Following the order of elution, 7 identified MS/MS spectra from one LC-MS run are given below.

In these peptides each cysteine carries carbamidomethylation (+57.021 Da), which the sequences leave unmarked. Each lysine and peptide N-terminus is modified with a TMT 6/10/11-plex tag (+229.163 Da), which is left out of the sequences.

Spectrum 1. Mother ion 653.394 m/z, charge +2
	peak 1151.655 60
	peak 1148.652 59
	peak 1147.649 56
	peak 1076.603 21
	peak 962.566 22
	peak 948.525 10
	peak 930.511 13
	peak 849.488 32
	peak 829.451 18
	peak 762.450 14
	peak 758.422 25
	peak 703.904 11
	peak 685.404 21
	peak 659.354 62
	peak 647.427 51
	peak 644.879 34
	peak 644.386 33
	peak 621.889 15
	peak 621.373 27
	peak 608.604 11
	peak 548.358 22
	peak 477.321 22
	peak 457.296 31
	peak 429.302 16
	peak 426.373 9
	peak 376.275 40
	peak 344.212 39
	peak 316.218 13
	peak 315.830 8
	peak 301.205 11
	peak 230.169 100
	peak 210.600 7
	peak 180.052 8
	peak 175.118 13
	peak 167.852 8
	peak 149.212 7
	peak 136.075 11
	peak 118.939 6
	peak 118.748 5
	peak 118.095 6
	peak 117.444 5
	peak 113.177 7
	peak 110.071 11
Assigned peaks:
y1 +K: 376.28
y2 +T: 477.32
y3 +A: 548.36
y4 +V: 647.43
y5 +D: 762.45
y6 +S: 849.49
y7 +L: 962.57
b1 +N: 344.21
b2 +L: 457.30
b4 +SD: 659.35
b5 +V: 758.42
b6 +A: 829.45
b7 +T: 930.51
a1: 316.22
a2: 429.30
prec-H2O++: 644.39
prec-NH3++: 644.88
whole tag: 230.17
Top candidate: NLSDVATK (confidence 99%)
Chemical formula: C51[13C]8H102N12[15N]2O18
Species: Felis catus

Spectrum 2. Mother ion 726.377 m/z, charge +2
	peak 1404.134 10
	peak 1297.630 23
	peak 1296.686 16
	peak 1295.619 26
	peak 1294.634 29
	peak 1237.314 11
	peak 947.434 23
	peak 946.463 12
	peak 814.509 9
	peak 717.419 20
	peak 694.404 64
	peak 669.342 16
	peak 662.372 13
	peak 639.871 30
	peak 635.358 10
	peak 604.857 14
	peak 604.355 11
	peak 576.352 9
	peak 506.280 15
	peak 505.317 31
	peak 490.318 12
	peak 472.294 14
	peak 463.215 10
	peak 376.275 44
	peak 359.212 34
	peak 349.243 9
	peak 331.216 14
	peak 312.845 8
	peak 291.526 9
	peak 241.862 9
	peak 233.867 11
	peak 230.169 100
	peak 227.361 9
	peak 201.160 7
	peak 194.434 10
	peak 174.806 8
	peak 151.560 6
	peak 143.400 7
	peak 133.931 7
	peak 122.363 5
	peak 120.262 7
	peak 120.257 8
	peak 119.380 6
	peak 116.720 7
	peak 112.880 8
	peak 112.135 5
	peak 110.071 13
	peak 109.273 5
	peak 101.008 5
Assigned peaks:
y1 +K: 376.28
y2 +E: 505.32
y5 +YYD: 946.46
b1 +E: 359.21
b2 +F: 506.28
b3 +Y: 669.34
b5 +YD: 947.43
a1: 331.22
whole tag: 230.17
Top candidate: EFYYDEK (confidence 95%)
Chemical formula: C63[13C]8H100N10[15N]2O20
Species: Felis catus

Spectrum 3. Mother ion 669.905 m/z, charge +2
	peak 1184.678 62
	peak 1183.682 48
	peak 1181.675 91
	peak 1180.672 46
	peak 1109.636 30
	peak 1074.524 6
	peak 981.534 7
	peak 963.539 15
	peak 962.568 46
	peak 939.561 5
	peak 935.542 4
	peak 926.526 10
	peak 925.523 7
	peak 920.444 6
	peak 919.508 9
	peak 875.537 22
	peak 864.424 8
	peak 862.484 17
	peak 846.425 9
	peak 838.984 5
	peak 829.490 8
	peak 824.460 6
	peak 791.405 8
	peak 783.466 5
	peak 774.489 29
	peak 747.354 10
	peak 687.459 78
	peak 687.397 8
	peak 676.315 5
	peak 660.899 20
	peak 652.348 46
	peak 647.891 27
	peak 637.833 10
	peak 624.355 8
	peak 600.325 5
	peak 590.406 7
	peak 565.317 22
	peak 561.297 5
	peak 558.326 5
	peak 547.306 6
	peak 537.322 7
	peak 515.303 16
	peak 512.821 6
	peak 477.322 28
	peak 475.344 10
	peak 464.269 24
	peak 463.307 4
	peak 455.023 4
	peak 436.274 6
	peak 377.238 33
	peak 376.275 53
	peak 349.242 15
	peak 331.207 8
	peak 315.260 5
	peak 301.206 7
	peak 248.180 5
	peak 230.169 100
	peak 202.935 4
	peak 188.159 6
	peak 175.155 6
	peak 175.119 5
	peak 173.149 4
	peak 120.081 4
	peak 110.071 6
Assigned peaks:
y1 +K: 376.28
y2 +T: 477.32
y3 +L: 590.41
y4 +P: 687.46
y5 +S: 774.49
y6 +T: 875.54
y7 +S: 962.57
b1 +F: 377.24
b2 +S: 464.27
b3 +T: 565.32
b4 +S: 652.35
b6 +PL: 862.48
b7 +T: 963.54
b3-H2O: 547.31
a1: 349.24
a2: 436.27
a3: 537.32
a4: 624.36
a7: 935.54
prec-H2O++: 660.90
imm. F: 120.08
whole tag: 230.17
Top candidate: FSTSPLTK (confidence 99%)
Chemical formula: C56[13C]8H105N11[15N]2O17
Species: Felis catus

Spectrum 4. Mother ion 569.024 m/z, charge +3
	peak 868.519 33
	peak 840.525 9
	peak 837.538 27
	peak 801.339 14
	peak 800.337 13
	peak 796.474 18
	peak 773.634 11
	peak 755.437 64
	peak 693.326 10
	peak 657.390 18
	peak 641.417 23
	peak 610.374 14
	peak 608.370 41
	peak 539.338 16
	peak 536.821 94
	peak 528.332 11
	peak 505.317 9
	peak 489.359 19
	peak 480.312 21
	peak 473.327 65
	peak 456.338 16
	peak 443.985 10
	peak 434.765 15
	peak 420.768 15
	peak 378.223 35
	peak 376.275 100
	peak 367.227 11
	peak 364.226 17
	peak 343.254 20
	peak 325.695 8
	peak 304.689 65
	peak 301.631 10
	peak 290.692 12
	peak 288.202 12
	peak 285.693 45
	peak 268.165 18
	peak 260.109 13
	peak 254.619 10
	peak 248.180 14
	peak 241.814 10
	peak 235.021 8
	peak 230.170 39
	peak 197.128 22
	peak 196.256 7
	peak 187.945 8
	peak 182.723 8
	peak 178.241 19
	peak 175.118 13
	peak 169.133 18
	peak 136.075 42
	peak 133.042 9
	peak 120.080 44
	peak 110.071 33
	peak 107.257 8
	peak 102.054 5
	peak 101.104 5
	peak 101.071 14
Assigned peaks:
y1 +K: 376.28
y2 +P: 473.33
y3++ +P: 285.69
y4 +A: 641.42
y6 +PV: 837.54
b1 +H: 367.23
b2 +L: 480.31
b3 +Q: 608.37
b3++: 304.69
b4 +F: 755.44
b4++: 378.22
b5 +I: 868.52
b5++: 434.77
a5: 840.53
internal PV-CO: 169.13
internal PV: 197.13
internal PVA: 268.17
imm. Q: 101.07
imm. H: 110.07
imm. F: 120.08
whole tag: 230.17
Top candidate: HLQFIPVAPPK (confidence 99%)
Chemical formula: C77[13C]8H135N17[15N]2O17
Species: Felis catus

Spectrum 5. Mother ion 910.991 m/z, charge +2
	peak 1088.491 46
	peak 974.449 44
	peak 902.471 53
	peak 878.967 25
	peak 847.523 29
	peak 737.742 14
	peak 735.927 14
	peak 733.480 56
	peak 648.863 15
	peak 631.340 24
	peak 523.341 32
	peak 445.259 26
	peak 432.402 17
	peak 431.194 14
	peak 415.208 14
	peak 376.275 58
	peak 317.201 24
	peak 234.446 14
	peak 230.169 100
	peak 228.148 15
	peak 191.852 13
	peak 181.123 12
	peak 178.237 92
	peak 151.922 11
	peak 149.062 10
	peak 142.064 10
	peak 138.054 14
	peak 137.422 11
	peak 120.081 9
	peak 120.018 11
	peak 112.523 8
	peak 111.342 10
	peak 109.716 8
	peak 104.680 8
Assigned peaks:
y1 +K: 376.28
y2 +F: 523.34
y4 +PL: 733.48
y5 +N: 847.52
b1 +S: 317.20
b2 +Q: 445.26
b3 +W: 631.34
b6 +NND: 974.45
b7 +N: 1088.49
prec-NH3++: 902.47
imm. F: 120.08
whole tag: 230.17
Top candidate: SQWNNDNPLFK (confidence 99%)
Chemical formula: C77[13C]8H127N19[15N]2O23
Species: Felis catus

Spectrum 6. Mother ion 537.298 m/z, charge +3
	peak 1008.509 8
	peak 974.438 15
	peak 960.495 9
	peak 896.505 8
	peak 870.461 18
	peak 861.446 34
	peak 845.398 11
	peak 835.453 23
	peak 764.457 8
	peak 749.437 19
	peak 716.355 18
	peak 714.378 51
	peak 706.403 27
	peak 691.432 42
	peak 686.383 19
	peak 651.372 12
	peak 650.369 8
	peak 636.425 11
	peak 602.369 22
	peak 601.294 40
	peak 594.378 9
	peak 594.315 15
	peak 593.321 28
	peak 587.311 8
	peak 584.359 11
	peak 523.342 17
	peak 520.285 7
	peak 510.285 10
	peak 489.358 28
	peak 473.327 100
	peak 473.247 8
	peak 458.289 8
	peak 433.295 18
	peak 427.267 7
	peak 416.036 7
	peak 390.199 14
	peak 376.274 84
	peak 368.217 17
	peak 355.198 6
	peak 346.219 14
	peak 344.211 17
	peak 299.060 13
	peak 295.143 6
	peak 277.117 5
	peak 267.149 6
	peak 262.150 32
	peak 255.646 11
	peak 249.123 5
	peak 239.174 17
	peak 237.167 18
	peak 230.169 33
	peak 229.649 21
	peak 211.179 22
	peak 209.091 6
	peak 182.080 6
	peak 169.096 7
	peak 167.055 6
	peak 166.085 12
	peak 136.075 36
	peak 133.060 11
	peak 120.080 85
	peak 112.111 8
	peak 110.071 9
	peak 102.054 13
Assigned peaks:
y1 +K: 376.27
y2 +P: 473.33
y2++: 237.17
y3 +E: 602.37
y4 +F: 749.44
y5 +F: 896.51
b1 +N: 344.21
b3 +PC: 601.29
b4 +I: 714.38
b5 +F: 861.45
b6 +F: 1008.51
y3-H2O: 584.36
a4: 686.38
internal FE-CO: 249.12
internal FF-CO: 267.15
internal FE: 277.12
internal FF: 295.14
imm. E: 102.05
imm. F: 120.08
whole tag: 230.17
Top candidate: NPCIFFEPK (confidence 99%)
Chemical formula: C70[13C]8H118N14[15N]2O18S
Species: Felis catus

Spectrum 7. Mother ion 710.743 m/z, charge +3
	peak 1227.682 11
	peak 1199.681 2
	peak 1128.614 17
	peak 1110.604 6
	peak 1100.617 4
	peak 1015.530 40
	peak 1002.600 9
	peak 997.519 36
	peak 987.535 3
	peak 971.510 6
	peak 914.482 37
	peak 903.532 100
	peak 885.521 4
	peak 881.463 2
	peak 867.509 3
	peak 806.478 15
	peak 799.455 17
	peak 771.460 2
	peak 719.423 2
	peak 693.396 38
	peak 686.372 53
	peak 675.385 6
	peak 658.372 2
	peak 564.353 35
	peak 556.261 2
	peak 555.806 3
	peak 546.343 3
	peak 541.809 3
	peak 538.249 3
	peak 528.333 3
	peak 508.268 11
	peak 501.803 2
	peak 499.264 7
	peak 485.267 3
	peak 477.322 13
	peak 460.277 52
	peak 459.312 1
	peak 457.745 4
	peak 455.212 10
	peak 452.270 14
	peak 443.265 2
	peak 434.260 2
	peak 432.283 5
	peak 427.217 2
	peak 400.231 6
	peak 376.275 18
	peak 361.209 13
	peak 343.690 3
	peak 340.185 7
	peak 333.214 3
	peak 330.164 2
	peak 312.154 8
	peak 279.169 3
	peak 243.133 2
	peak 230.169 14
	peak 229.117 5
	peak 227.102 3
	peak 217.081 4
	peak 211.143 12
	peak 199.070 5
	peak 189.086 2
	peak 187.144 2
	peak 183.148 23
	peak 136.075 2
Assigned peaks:
y1 +K: 376.28
y2 +T: 477.32
y3 +S: 564.35
y4 +E: 693.40
y5 +L: 806.48
y6 +P: 903.53
y6++: 452.27
y7 +V: 1002.60
y7++: 501.80
b1 +M: 361.21
b2 +V: 460.28
b4 +PE: 686.37
b5 +L: 799.46
b6 +D: 914.48
b7 +T: 1015.53
b8 +I: 1128.61
b9 +V: 1227.68
y2-H2O: 459.31
y3-H2O: 546.34
y4-H2O: 675.39
y6-H2O++: 443.27
b7-H2O: 997.52
b8-H2O: 1110.60
a1: 333.21
a2: 432.28
a5: 771.46
a7: 987.54
a8: 1100.62
a9: 1199.68
internal PL-CO: 183.15
internal ST: 189.09
internal DT-H2O: 199.07
internal PL: 211.14
internal DT: 217.08
internal PE: 227.10
internal LD: 229.12
internal EL: 243.13
internal LDT-H2O: 312.15
internal LDT: 330.16
internal PEL: 340.19
internal PLES: 427.22
internal PELD: 455.21
internal PELDT: 556.26
whole tag: 230.17
Top candidate: MVPELDTIVPLESTK (confidence 99%)
Chemical formula: C90[13C]8H166N18[15N]2O29S
Species: Felis catus

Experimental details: The specimen is from Felis catus. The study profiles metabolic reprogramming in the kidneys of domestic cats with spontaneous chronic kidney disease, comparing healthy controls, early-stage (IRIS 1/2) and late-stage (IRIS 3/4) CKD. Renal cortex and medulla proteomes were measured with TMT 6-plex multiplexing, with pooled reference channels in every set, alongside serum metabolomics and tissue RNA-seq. Sample details: material: kidney cortex. enzyme=trypsin. The mass spectrometer was Orbitrap Fusion Lumos.